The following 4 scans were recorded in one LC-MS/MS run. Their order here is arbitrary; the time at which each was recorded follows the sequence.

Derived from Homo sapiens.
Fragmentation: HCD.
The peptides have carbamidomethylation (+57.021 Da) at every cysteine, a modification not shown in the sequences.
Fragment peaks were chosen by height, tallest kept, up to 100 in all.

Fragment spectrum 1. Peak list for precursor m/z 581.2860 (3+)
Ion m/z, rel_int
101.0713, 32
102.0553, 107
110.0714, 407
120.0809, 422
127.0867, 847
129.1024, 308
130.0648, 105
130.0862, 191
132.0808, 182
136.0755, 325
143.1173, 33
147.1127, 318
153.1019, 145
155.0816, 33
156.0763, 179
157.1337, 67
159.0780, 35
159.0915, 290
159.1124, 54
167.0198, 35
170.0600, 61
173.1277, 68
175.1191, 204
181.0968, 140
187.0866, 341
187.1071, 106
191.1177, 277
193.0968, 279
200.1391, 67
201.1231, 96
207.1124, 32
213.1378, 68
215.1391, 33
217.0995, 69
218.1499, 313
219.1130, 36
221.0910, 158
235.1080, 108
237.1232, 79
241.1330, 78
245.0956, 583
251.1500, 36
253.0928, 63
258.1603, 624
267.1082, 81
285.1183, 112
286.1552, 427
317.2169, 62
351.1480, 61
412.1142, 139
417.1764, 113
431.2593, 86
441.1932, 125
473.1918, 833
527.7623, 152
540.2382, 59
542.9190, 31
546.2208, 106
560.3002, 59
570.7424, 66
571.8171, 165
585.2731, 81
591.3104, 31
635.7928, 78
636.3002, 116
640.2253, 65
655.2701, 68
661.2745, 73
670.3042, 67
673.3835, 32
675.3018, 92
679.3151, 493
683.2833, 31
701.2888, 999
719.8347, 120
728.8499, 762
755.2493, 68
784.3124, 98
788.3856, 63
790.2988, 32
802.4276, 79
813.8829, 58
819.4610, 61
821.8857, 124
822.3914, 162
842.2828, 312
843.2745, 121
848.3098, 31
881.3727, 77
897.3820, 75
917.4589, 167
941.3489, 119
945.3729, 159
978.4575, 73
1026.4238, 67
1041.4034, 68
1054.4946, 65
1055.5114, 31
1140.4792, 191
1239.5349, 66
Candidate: VWVSTDHDEIENVAK
Est. probability: 99%
Fragment matches: imm(E) (102.0553), imm(H) (110.0714), y1-H2O+ (129.1024), y1-NH3+ (130.0862), y1+ (147.1127), imm(W) (159.0915), y3++ (159.1124), y2-H2O+ (200.1391), y2-NH3+ (201.1231), y2+ (218.1499), a2+ (258.1603), b2+ (286.1552), y3+ (317.2169), y4+ (431.2593), y9++ (527.7623), y5+ (560.3002), y10++ (585.2731), y11++ (635.7928), y11++ M+1 (636.3002), y12-H2O++ (670.3042), y6+ (673.3835), y12++ (679.3151), y13-H2O++ (719.8347), y13++ (728.8499), y7+ (802.4276), y14++ (821.8857), y14++ M+1 (822.3914), y8+ (917.4589)
tR = 64.9 min

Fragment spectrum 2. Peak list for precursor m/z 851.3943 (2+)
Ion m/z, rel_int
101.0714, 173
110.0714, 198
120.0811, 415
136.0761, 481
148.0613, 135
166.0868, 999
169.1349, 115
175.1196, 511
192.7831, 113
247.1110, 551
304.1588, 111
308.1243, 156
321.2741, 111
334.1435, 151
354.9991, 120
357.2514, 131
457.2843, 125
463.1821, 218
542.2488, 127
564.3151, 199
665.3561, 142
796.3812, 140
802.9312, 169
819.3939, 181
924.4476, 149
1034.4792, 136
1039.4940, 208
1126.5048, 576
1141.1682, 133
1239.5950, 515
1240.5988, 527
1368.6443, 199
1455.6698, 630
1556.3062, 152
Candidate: VM[+15.9949]SELSDQMTFIER
Est. probability: 99%
Fragment matches: imm(Q) (101.0714), imm(F) (120.0811), y1+ (175.1196), b2+ (247.1110), y2+ (304.1588), b3+ (334.1435), b4+ (463.1821), y4+ (564.3151), y5+ (665.3561), prec-CH4SO++ (819.3939), y7+ (924.4476), y8+ (1039.4940), y9+ (1126.5048), y10+ (1239.5950), y10+ M+1 (1240.5988), y11+ (1368.6443), y12+ (1455.6698)
tR = 111.4 min

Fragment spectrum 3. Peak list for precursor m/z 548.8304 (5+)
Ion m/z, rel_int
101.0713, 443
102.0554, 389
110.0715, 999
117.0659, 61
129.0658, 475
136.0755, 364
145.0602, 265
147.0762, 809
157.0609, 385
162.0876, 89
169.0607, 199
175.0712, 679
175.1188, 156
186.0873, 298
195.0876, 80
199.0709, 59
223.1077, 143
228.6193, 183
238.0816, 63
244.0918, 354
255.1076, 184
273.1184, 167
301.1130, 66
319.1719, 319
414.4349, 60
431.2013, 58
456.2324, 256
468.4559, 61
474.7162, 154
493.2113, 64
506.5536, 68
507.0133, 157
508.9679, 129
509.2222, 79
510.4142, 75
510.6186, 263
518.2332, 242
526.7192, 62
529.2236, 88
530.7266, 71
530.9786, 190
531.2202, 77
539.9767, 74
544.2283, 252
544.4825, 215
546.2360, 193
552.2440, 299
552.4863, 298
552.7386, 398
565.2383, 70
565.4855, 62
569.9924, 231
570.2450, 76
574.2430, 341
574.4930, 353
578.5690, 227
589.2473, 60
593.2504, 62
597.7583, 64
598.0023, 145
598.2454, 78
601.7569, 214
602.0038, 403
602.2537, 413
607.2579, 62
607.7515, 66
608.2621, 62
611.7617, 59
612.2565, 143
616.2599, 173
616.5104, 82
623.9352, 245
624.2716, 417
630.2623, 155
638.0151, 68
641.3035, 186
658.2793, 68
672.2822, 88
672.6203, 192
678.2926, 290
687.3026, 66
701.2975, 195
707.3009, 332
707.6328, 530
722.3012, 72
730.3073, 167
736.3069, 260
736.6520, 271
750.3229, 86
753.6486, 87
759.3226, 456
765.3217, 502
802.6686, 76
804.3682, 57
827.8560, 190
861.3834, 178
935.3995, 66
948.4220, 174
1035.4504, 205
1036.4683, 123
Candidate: SSSGQSSSYSQHGSGSGHSSGYGQHGSR
Est. probability: 99%
Fragment matches: imm(Q) (101.0713), imm(H) (110.0715), int SG-CO (117.0659), imm(Y) (136.0755), int SG (145.0602), a2+ (147.0762), b2-H2O+ (157.0609), b2+ (175.0712), y1+ (175.1188), int GQ (186.0873), int HG (195.0876), y4++ (228.6193), b3-H2O+ (244.0918), int SGQ-H2O (255.1076), int SGQ (273.1184), b4-H2O+ (301.1130), y3+ (319.1719), y8++ (431.2013), y4+ (456.2324), y9++ (474.7162), y16+++ (506.5536), y10-H2O++ (509.2222), y10++ (518.2332), y17+++ (552.2440), b19+++ (598.2454), b12++ (612.2565), y19+++ (623.9352), y19+++ M+1 (624.2716), y6+ (641.3035), y20+++ (678.2926), y14++ (687.3026), y21+++ (707.3009), y21+++ M+1 (707.6328), y15-NH3++ (722.3012), y22+++ (736.3069), y16-H2O++ (750.3229), y16++ (759.3226), y23+++ (765.3217), y7+ (804.3682), y17++ (827.8560), y8+ (861.3834), y19++ (935.3995), y9+ (948.4220), y10+ (1035.4504)
tR = 5.5 min

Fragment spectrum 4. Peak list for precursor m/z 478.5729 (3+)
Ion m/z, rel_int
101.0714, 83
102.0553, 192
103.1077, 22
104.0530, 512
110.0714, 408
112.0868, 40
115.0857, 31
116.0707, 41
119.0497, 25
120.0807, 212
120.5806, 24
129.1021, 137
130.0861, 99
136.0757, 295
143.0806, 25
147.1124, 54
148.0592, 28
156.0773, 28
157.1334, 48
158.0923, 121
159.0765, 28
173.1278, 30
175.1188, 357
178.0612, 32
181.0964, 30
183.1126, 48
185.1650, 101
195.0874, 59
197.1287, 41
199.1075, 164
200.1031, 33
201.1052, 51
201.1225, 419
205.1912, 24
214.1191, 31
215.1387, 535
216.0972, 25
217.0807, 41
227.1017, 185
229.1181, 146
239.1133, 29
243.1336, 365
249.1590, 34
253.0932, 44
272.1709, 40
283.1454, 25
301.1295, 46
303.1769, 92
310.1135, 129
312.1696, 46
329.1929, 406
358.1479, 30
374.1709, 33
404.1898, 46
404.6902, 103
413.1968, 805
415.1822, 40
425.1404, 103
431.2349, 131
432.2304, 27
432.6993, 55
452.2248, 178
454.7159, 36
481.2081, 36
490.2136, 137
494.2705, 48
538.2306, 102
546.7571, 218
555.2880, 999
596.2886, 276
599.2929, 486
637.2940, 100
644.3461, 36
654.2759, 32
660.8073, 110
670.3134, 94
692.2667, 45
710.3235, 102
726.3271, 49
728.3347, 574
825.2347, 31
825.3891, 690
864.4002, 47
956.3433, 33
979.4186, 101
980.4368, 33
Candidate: LEVLDGHDPEPGR
Est. probability: 99%
Fragment matches: imm(E) (102.0553), imm(H) (110.0714), imm(R-NH3) (112.0868), y1-NH3+ (158.0923), y1+ (175.1188), a2+ (215.1387), b2+ (243.1336), int DGH (310.1135), y3-NH3+ (312.1696), y3+ (329.1929), y7++ (404.1898), int DGHD (425.1404), y8++ (432.6993), y9-H2O++ (481.2081), y9++ (490.2136), y10++ (546.7571), y5+ (555.2880), y11++ (596.2886), y12++ (660.8073), y6+ (670.3134), y8+ (864.4002), y9+ (979.4186)
tR = 43.4 min